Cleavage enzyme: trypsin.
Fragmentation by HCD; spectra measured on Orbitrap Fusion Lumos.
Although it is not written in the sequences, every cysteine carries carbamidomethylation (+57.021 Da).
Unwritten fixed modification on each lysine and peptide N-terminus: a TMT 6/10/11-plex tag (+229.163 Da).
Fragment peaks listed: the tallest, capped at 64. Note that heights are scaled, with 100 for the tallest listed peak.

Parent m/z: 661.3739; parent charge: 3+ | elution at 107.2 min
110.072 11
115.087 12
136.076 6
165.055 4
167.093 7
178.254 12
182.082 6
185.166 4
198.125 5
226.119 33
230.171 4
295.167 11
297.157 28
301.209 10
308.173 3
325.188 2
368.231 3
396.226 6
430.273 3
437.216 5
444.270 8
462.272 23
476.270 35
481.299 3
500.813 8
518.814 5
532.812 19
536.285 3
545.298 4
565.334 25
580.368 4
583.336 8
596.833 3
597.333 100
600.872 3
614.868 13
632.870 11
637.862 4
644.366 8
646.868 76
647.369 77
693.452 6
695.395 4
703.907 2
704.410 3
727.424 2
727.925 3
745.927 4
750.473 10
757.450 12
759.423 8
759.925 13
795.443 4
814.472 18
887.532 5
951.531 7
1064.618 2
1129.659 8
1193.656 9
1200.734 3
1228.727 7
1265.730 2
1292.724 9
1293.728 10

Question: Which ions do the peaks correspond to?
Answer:
182.082: y_1 +Y
295.167: y_2 +I
301.209: b_1 +A
545.298: b_3 +PM[Oxidation]
644.366: b_4 +V
757.450: b_5 +I
814.472: b_6 +G
951.531: b_7 +H
476.270: b_7^2+
1064.618: b_8 +L
532.812: b_8^2+
1193.656: b_9 +E
597.333: b_9^2+
1292.724: b_10 +V
646.868: b_10^2+
695.395: b_11^2+ +P
759.423: b_12^2+ +Q
481.299: b_3-CH4SO
580.368: b_4-CH4SO
693.452: b_5-CH4SO
750.473: b_6-CH4SO
887.532: b_7-CH4SO
1129.659: b_9-CH4SO
1228.727: b_10-CH4SO
637.862: b_10-H2O^2+
198.125: internal PQ-CO
226.119: internal PQ
297.157: internal PQA
308.173: internal IGH
325.188: internal VPQ
396.226: internal VPQA
437.216: internal GHLE
110.072: imm H
136.076: imm Y
230.171: tag ion
647.369: b_10^2+ 13C
759.925: b_12^2+ 13C
1293.728: b_10 13C

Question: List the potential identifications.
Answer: APM[Oxidation]VIGHLEVPQAVIY - 0.95